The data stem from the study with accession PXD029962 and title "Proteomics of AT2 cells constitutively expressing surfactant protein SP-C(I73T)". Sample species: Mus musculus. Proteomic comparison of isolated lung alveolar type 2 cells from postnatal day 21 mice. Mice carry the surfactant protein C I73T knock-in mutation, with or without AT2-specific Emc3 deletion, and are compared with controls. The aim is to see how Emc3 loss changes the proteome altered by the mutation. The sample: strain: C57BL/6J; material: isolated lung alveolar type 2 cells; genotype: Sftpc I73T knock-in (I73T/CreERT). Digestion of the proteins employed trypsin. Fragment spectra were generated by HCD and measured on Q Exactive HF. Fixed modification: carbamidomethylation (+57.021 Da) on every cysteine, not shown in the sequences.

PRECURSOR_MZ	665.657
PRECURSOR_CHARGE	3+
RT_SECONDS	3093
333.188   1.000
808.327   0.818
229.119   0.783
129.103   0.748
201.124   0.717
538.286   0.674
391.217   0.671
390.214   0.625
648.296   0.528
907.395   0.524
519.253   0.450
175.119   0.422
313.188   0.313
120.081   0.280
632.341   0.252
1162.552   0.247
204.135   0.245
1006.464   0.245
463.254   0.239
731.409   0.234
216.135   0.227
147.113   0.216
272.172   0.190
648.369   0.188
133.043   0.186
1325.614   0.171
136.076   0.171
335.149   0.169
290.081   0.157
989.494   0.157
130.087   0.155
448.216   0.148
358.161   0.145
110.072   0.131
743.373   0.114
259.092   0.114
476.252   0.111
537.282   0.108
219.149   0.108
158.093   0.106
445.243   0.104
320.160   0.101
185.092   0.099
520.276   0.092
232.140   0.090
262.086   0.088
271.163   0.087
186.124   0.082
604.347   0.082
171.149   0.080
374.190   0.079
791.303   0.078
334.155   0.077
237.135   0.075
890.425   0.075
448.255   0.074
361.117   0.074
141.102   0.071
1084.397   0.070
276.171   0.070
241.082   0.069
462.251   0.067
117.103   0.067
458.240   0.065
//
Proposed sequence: VEEPSKYGVVVCEADTGR
Match confidence: 99%
Modifications: only the fixed ones; Share of listed intensity explained: 59%; Backbone bonds with an ion: 14 of 17; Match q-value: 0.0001; Source protein: Mannose-1-phosphate guanylyltransferase catalytic subunit beta (Gmppb, Q8BTZ7); Residues: 138-155; Neutral mass: 1993.949 Da
Annotated peaks: 175.119 y1, 232.140 y2, 333.188 y3, 448.216 y4, 519.253 y5, 648.296 y6, 808.327 y7, 907.395 y8, 1006.464 y9, 1162.552 y11, 1325.614 y12, 229.119 b2, 358.161 b3, 890.425 b8, 989.494 b9, 158.093 y1-NH3, 791.303 y7-NH3, 201.124 a2, 185.092 internal PS, 216.135 internal SK, 241.082 internal EE-H2O, 259.092 internal EE, 262.086 internal CE-CO, 290.081 internal CE, 313.188 internal PSK, 320.160 internal YGV, 361.117 internal CEA, 448.255 internal KYGV, 458.240 internal VVVC, 476.252 internal PSKY, 632.341 internal PSKYGV, 133.043 Imm-C(cam), 136.076 Imm-Y